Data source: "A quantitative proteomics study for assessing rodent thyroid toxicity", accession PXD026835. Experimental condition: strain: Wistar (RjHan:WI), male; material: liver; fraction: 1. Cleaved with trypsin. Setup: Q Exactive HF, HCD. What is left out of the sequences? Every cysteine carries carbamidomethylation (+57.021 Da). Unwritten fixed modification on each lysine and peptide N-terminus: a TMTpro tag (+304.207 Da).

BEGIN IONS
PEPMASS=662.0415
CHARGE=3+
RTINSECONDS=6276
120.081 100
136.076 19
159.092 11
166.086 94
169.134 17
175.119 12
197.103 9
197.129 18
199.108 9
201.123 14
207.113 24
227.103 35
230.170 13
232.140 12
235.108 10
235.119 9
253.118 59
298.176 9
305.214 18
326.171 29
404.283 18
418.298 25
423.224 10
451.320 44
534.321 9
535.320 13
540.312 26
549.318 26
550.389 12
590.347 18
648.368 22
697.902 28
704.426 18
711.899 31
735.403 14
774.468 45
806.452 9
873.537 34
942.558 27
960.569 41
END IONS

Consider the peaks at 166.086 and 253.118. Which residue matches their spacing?
The residue matching the gap of 87.032 is serine (S), residue mass 87.032.

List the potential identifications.
VGEALVSHPEVPVISF (99%)

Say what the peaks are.
ion	m/z
imm. F	120.081
y1+	166.086
int VP-CO	169.134
int VP	197.129
int PE-CO	199.108
int IS	201.123
int PE	227.103
y2-H2O+	235.108
int HP	235.119
y2+	253.118
tag ion	305.214
int PEV	326.171
b1+	404.283
int PEVP	423.224
b8-H2O++	540.312
b8++	549.318
b3+	590.347
b11++	711.899
b5+	774.468
b6+	873.537
b7-H2O+	942.558
b7+	960.569

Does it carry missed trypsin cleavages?
It has none.

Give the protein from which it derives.
2-aminomuconic semialdehyde dehydrogenase (Aldh8a1, D3ZXY4), residues 214 to 229 (not unique: other genes encoding it, 1).

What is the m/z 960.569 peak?
At m/z 960.569 the ion is b7+, which denotes the first 7 residues (VGEALVS), charge 1+.

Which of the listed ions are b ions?
b1, b3, b5, b6, b7, b8 and b11.